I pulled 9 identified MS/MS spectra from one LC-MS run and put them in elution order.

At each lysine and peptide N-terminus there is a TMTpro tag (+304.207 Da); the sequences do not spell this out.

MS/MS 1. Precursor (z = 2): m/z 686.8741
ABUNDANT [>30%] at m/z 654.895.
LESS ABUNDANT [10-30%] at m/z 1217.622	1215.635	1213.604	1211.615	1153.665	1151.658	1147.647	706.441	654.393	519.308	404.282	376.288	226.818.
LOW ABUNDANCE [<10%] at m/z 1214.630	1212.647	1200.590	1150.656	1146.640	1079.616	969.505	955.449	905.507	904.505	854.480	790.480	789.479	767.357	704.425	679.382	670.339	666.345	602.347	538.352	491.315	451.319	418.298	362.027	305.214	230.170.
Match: LGNNPNFHR [0.90]
Calculated mass: 1371.7332 Da
Peaks accounted for: tag ion 305.214; b1 418.298; y5 670.339; y6-17 767.357; y8 955.449

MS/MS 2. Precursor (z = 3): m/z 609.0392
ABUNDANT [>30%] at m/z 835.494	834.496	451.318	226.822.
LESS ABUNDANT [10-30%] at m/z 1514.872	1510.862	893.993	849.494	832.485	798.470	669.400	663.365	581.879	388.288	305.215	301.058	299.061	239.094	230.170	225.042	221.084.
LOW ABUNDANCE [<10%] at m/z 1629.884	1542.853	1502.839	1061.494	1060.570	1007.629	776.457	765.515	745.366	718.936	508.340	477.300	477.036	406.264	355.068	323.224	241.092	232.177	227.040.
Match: TAADIEKVTIR [0.90]
Calculated mass: 1824.0966 Da
Peaks accounted for: tag ion 305.215; b1 406.264; b2 477.300; y7^2+ 581.879; b4 663.365; b7^2+ 669.400; b8^2+ 718.936

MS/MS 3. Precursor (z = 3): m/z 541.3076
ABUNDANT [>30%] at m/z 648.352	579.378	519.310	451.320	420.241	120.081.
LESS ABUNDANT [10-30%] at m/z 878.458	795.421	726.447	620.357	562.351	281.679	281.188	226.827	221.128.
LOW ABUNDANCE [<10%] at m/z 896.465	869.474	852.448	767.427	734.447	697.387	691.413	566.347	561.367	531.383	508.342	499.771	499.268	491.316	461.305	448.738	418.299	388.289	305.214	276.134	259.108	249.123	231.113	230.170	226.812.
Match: DVEFTFQK [0.99]
Calculated mass: 1620.9009 Da
Peaks accounted for: imm. F 120.081; int FT-28 221.128; int FT-18 231.113; int FT 249.123; int FQ 276.134; y2-17^2+ 281.679; tag ion 305.214; b1 420.241; y1 451.320; a2 491.316; b2 519.310; y2-18 561.367; y2-17 562.351; y2 579.378; a3 620.357; b3 648.352; y3 726.447; a4 767.427; b4 795.421; b5-18 878.458; b5 896.465

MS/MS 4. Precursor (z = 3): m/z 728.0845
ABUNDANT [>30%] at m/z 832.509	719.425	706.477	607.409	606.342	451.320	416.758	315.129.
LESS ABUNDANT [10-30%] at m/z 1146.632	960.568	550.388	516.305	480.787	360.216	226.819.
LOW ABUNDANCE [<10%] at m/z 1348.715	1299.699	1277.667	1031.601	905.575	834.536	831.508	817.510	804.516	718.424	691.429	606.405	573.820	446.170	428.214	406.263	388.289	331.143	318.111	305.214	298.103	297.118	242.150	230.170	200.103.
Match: TAELIQADMAQVGVK [0.99]
Calculated mass: 2181.2324 Da
Peaks accounted for: int QA 200.103; int IQ 242.150; tag ion 305.214; int QAD 315.129; int ADM 318.111; int MAQ 331.143; b1 406.263; int IQAD 428.214; int QADM 446.170; y1 451.320; y2 550.388; b3 606.342; y3 607.409; a4 691.429; y4 706.477; b4 719.425; a5 804.516; y5-17 817.510; b5 832.509; y5 834.536; y6 905.575; b6 960.568; b7 1031.601; b8 1146.632; b9 1277.667; b10 1348.715

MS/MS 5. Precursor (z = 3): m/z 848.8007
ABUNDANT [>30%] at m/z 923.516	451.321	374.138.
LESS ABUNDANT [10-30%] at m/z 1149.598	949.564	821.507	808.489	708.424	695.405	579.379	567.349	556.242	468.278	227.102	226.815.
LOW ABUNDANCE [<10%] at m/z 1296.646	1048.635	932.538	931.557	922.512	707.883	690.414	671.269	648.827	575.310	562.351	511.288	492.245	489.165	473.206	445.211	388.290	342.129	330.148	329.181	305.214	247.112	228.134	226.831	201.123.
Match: YVQIDPEM[+15.9949]VTVQLEQK [0.99]
Calculated mass: 2543.3802 Da
Peaks accounted for: int VT 201.123; int PE 227.102; int VQ 228.134; int M[+15.9949]V 247.112; tag ion 305.214; int TVQ 329.181; int DPE 342.129; int PEM[+15.9949] 374.138; y1 451.321; b1 468.278; int PEM[+15.9949]V 473.206; int DPEM[+15.9949] 489.165; y2-17 562.351; b2 567.349; y2 579.379; y3-18 690.414; b3 695.405; y3 708.424; b4 808.489; y4 821.507; b5 923.516; y5-18 931.557; y5-17 932.538; y5 949.564; y6 1048.635; b8 1296.646

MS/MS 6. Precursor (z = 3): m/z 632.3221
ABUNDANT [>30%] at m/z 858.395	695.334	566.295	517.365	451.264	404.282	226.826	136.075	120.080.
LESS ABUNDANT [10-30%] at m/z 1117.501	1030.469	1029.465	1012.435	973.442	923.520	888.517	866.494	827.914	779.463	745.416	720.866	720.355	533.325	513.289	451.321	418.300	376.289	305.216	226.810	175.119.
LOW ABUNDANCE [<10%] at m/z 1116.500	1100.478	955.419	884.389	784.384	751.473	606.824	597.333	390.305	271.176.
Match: VIDFSGNYEDYLR [0.99]
Calculated mass: 1893.9433 Da
Peaks accounted for: imm. F 120.080; imm. Y 136.075; y1 175.119; y2-17 271.176; tag ion 305.216; a1 376.289; b1 404.282; y3 451.264; b2 517.365; y4 566.295; y5 695.334; b4 779.463; y6 858.395; b5 866.494; b6 923.520; y7-17 955.419; y8-17 1012.435; y8 1029.465; y8 iso1 1030.469; y9 1116.500

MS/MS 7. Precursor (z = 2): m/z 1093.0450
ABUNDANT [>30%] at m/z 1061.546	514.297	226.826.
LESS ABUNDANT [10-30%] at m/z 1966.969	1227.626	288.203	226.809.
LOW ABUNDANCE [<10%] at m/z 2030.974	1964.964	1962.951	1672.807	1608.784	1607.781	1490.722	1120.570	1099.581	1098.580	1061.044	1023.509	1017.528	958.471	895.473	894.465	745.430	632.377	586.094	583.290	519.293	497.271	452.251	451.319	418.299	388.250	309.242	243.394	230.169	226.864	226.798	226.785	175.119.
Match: M[+15.9949]MLFDEPTSALDPELR [0.90]
Calculated mass: 2184.0767 Da
Peaks accounted for: y1 175.119; y2 288.203; b1 452.251; y4-17 497.271; y4 514.297; b2-64 519.293; b2 583.290; b3-64 632.377; b5 958.471; b6-64 1023.509; precursor-64^2+ 1061.044; y10 1098.580; y10 iso1 1099.581; b7-64 1120.570; y11 1227.626

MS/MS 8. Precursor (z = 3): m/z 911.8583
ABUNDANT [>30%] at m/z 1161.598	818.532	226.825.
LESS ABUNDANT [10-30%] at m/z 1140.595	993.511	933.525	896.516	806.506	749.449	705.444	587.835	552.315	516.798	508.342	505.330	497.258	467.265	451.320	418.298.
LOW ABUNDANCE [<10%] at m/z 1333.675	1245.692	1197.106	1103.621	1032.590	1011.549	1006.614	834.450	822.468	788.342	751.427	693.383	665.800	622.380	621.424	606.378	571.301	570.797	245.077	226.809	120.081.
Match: EGETLVVAAATGPVGATVGQIGK [0.90]
Calculated mass: 2732.5569 Da
Peaks accounted for: y1 451.320; y2 508.342; y3 621.424; y5 806.506; b5 834.450; b6 933.525; y7 1006.614; b7 1032.590; b8 1103.621; b10 1245.692

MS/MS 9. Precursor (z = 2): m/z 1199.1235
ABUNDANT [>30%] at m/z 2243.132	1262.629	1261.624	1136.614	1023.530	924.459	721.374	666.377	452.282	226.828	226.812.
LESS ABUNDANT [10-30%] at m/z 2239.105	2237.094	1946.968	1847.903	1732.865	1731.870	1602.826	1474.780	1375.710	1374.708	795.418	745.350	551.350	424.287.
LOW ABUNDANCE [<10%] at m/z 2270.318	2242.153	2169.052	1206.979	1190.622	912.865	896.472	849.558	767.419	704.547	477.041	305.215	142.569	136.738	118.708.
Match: FVDEEVLPGTGLDAAAFWR [0.90]
Calculated mass: 2396.2337 Da
Peaks accounted for: tag ion 305.215; a1 424.287; b1 452.282; b2 551.350; b3 666.377; y6 721.374; a4 767.419; b4 795.418; a5 896.472; b5 924.459; b6 1023.530; b7 1136.614; y12 1261.624; y12 iso1 1262.629; y13 1374.708; y13 iso1 1375.710; y15 1602.826; y16 1731.870; y16 iso1 1732.865

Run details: The enzyme used for digestion was trypsin. MS used: Orbitrap Fusion Lumos.